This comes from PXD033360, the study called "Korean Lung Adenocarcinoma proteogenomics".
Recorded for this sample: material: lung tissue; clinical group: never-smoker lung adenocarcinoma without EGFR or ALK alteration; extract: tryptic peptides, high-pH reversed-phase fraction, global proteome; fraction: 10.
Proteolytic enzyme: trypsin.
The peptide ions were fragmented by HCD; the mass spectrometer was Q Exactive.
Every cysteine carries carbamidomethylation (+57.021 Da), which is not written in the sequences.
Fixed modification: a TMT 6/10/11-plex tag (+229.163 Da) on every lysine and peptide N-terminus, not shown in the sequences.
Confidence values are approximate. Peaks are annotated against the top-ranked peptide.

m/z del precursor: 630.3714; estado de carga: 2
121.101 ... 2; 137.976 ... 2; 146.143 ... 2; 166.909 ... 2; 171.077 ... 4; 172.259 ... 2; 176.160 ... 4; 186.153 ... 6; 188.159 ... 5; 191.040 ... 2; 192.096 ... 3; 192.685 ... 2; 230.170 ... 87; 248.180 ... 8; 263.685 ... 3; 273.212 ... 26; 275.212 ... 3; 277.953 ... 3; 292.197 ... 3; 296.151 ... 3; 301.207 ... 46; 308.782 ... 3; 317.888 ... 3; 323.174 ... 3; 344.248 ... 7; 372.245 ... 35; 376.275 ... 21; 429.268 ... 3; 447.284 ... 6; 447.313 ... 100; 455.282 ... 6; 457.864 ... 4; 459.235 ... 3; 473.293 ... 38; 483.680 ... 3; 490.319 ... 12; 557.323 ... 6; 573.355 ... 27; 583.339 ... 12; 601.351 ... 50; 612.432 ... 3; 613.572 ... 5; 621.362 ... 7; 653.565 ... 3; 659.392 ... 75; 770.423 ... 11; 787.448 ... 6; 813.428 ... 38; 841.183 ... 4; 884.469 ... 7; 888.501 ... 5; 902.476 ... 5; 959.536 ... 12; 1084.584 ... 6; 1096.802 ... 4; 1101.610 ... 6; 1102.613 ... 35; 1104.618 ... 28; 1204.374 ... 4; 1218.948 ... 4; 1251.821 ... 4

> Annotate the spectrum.
  230.170 tag ion
  273.212 a1+
  301.207 b1+
  344.248 a2+
  372.245 b2+
  376.275 y1+
  447.313 y2+
  455.282 b3-H2O+
  473.293 b3+
  573.355 a4+
  583.339 b4-H2O+
  601.351 b4+
  621.362 parent-H2O++
  659.392 y4+
  770.423 y5-NH3+
  787.448 y5+
  813.428 b6+
  884.469 b7+
  888.501 y6+
  959.536 y7+

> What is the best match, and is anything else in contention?
AATQPDAK (secure, 99%)

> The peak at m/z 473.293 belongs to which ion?
The ion observed at m/z 473.293 is b3+. It represents the first 3 residues (AAT), charge 1+.

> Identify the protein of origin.
Staphylococcal nuclease domain-containing protein 1 (SND1, Q7KZF4), residues 64 to 71.